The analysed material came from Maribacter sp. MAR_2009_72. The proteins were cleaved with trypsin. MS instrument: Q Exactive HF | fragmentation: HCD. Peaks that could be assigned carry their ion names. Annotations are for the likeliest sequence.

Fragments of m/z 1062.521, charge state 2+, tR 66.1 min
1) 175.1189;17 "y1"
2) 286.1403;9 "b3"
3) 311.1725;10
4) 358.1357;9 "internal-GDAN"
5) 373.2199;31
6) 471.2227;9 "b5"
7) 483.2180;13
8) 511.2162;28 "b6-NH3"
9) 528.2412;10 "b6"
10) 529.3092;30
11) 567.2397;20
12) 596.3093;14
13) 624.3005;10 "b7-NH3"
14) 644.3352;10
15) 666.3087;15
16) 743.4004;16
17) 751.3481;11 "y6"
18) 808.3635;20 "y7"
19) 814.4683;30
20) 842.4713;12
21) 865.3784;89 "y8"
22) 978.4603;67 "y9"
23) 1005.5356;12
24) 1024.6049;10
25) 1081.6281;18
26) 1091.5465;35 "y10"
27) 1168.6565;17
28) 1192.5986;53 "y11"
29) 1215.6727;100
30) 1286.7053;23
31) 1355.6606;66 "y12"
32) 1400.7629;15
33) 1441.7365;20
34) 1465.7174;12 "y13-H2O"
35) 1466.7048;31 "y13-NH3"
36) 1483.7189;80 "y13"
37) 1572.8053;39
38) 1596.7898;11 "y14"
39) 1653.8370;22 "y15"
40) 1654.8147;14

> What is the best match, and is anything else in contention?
{"IGDANGIQYTILGGGNEFER": "99%"}

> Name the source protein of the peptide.
Amidohydrolase (CJ263_00945, A0A223V0Q2, Maribacter cobaltidurans), residues 265 to 284.